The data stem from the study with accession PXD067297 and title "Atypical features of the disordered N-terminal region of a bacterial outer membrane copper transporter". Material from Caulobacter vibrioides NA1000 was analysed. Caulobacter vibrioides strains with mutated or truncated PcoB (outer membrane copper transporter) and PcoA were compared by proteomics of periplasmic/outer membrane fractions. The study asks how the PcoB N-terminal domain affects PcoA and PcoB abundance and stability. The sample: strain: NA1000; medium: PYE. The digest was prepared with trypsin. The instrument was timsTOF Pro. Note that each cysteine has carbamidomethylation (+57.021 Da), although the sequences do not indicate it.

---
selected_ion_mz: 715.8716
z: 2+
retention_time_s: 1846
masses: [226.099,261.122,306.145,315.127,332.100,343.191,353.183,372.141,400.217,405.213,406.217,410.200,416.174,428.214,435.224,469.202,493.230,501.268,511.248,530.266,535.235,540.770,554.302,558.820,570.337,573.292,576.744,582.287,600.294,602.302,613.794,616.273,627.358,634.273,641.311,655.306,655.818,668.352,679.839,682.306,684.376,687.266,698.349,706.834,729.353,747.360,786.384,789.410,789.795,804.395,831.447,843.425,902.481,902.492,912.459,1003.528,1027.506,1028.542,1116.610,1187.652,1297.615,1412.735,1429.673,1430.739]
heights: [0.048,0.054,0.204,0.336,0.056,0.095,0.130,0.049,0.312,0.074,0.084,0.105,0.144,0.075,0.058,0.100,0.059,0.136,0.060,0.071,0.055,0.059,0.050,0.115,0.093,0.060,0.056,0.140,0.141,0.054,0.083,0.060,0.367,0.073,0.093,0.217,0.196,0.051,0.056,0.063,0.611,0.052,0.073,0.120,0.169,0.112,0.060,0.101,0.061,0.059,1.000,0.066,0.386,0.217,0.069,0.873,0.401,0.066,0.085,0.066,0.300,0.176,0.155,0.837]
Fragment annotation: 315.13 b4, 400.22 a5, 410.20 b5-H2O, 428.21 b5, 511.25 b6-H2O, 558.82 y11(2+), 570.34 y5, 582.29 b7-H2O, 600.29 b7, 627.36 y6, 684.38 y7, 729.35 b8-H2O, 747.36 b8, 786.38 b9-H2O, 804.40 b9, 831.45 y8, 902.48 y9, 1003.53 y10, 1116.61 y11, 1187.65 y12, 1430.74 prec
ID: GEGAITAFGGPVQAR
Certainty: 0.99
Mods: none | Formula: C62H99N19O20 | Calculated mass: 1429.7314 Da | Mass error: -1.9 ppm | Protein: Phosphonates import ATP-binding protein PhnC (phnC, Q9AB70) | Taxon: Caulobacter vibrioides | Specificity: one end was not made by the enzyme | Residues the ladder does not order: G1-G3, P11-R15